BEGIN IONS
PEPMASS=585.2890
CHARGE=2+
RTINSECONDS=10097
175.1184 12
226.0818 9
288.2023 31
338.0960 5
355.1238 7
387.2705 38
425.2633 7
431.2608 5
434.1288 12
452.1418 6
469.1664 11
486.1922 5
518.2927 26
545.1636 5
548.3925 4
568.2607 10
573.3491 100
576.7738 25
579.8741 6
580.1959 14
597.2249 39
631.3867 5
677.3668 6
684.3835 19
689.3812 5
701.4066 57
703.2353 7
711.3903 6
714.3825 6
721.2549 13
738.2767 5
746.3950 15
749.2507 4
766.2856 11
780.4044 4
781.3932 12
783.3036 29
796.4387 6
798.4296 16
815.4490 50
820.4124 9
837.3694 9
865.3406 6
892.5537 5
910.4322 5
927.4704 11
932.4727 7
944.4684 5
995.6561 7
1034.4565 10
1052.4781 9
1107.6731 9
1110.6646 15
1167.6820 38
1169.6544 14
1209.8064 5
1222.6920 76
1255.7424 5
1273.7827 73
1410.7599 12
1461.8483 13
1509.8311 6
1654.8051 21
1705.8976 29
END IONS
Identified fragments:
y1: 175.1184
b2: 226.0818
y2: 288.2023
b3-NH3: 338.0960
b3: 355.1238
y3: 387.2705
b4-NH3: 452.1418
b4: 469.1664
int NENQ: 486.1922
y4: 573.3491
precursor-NH3++: 576.7738
b5-NH3: 580.1959
b5: 597.2249
y5-NH3: 684.3835
y5: 701.4066
b6: 783.3036
y6-NH3: 798.4296
y6: 815.4490
b7-NH3: 865.3406
y7-NH3: 927.4704
ID: (pyro)-QNENQWVLR
Match confidence: 0.99
Lower-ranked matches: none in contention
Modifications: cyclisation to pyroglutamate on the N-terminus
Molecular formula: C51H76N16O16
Theoretical neutral mass: 1168.5625 Da
Error: +0.8 ppm
Bond coverage: 7 of 8
Protein match: Uncharacterized protein (LOC112293699, A0A2K1J6J7)
Protein positions: 302-310
Species: Physcomitrium patens
Stretches of unproven order: Q1-N2

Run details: The sample comes from Physcomitrium patens. The protease used was trypsin. MS/MS acquired on LTQ Orbitrap Velos.